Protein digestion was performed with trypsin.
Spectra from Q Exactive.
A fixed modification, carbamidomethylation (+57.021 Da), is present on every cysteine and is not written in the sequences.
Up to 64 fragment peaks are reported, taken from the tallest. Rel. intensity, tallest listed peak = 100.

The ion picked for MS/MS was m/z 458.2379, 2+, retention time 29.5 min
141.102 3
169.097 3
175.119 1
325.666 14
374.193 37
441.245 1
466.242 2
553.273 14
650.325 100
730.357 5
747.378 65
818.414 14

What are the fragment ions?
[(175.119, "y1 +R"), (466.242, "y3 +YQ"), (553.273, "y4 +S"), (650.325, "y5 +P"), (325.666, "y5++"), (747.378, "y6 +P"), (374.193, "y6++"), (818.414, "y7 +A"), (169.097, "b2 +PA"), (730.357, "y6-NH3"), (141.102, "a2")]

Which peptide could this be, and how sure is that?
PAPPSYQR
Estimated probability: 99%
Alternative assignments: none

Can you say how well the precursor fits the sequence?
Calc. m/z 458.2378, error +0.3 ppm.

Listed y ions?
y1, y3, y4, y5, y6 and y7.

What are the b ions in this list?
b2.